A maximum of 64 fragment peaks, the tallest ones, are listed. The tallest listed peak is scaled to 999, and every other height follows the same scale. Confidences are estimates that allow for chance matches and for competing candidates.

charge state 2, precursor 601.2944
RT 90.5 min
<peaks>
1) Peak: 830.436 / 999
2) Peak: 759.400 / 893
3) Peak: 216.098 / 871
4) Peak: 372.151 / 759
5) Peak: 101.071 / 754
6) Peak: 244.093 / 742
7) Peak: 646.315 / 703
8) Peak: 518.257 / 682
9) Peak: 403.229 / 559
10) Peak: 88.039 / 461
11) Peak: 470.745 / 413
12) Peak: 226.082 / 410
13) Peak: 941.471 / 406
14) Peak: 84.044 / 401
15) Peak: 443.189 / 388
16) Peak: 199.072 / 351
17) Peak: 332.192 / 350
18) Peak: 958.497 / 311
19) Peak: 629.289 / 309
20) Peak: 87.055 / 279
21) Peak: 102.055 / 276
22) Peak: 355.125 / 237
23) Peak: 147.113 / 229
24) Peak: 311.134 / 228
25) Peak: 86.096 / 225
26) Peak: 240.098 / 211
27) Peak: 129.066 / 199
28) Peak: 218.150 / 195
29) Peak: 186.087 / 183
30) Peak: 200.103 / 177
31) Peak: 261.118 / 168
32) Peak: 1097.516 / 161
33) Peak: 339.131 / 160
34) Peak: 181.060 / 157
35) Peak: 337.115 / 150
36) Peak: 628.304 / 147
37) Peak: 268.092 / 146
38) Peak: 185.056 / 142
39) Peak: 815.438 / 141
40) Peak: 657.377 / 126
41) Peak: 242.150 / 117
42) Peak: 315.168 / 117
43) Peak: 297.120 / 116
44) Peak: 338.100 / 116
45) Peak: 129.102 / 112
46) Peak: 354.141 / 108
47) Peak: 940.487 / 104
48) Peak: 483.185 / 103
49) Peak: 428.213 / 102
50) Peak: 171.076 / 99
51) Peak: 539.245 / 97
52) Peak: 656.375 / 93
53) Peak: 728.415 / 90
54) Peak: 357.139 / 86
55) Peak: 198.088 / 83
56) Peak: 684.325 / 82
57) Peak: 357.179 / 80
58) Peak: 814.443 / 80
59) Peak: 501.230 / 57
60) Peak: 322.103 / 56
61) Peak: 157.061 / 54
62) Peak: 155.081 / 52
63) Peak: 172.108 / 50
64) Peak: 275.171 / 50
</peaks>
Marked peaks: 84.044 immonium E-H2O, 86.096 immonium L/I, 87.055 a1, 88.039 immonium D, 101.071 immonium Q, 102.055 immonium E, 129.102 y1-H2O, 147.113 y1, 186.087 int AN, 216.098 a2, 218.150 y2, 226.082 b2-H2O, 242.150 int LQ, 244.093 b2, 315.168 y3-NH3, 332.192 y3, 354.141 b3-H2O, 355.125 b3-NH3, 357.179 int LQD, 372.151 b3, 403.229 y4, 428.213 int ALQD, 443.189 b4, 470.745 y9-H2O^2+, 501.230 y5-NH3, 518.257 y5, 539.245 b5-NH3, 628.304 y6-H2O, 629.289 y6-NH3, 646.315 y6, 684.325 b6, 759.400 y7, 830.436 y8, 940.487 y9-H2O, 941.471 y9-NH3, 958.497 y9
Rank 1: NEQALQDANAK
Est. probability: 99%
Mods: none
Chemical formula: C48H80N16O20
Calculated monoisotopic mass: 1200.5735 Da
Precursor mass error: +0.6 ppm
From protein: C4-type zinc ribbon domain-containing protein (HGK51_04675, A0ABD7CCL2)
Protein positions: 63-73
Organism: Helicobacter pylori
Likely also present: GAANASAGPGAVAGK, 2+, precursor 599.81. Ions: 129.066 b2, 200.103 b3, 275.171 y3, 656.375 y8, 814.443 y10

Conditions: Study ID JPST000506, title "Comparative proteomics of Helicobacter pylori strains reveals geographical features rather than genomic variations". The sample: organism: Helicobacter pylori. Enzyme used for proteolysis: trypsin.